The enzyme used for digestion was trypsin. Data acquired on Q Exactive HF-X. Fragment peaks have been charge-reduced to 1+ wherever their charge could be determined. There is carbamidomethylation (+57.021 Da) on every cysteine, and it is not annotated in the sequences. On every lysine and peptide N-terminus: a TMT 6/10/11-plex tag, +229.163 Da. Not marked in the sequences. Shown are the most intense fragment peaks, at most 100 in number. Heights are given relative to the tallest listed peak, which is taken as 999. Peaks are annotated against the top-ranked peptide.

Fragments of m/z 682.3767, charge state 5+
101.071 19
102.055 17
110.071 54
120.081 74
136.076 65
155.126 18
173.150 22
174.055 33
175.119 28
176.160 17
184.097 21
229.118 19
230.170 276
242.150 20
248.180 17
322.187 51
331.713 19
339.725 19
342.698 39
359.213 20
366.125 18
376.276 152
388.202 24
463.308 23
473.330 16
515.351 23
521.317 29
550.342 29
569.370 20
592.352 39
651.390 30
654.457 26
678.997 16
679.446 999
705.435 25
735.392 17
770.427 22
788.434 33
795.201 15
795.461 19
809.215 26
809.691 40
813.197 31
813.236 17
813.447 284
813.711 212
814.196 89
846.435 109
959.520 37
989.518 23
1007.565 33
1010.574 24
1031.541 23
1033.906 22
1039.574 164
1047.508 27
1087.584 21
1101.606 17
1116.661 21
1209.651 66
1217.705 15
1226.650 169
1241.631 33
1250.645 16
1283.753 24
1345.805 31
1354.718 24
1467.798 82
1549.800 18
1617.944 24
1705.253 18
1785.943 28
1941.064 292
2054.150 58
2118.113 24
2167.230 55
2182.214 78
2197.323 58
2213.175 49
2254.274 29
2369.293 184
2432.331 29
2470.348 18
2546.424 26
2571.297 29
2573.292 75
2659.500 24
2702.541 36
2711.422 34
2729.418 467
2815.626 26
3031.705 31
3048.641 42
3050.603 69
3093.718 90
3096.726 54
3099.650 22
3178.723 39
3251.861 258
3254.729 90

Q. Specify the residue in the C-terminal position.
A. Lysine, symbol K.

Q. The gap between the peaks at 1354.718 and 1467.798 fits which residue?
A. Spacing 113.080 -> leucine or isoleucine (L/I), residue mass 113.084.

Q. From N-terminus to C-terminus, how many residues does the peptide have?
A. Its length is 21 residues.

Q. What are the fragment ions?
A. 376.276 = y1+ +K, 679.446 = y3+ +FR, 1039.574 = y7+, 1241.631 = y9+ +SD, 1354.718 = y10+ +I, 1467.798 = y11+ +I, 2182.214 = y15+, 359.213 = b1+ +E, 1010.574 = b4+ +MYK, 1226.650 = b6+ +TD, 1941.064 = b10+, 2054.150 = b11+ +I, 2167.230 = b12+ +I, 2254.274 = b13+ +S, 2369.293 = b14+ +D, 2470.348 = b15+ +T, 2729.418 = b18+ +SGD, 515.351 = y2-NH3+, 331.713 = y3-NH3++, 2711.422 = b18-H2O+, 229.118 = int DL, 102.055 = imm(E), 120.081 = imm(F), 136.076 = imm(Y), 230.170 = intact tag

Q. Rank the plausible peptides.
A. {"EMYKTDLEKDIISDTSGDFRK": "99%"}

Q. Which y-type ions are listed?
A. y1, y3, y7, y9, y10, y11 and y15.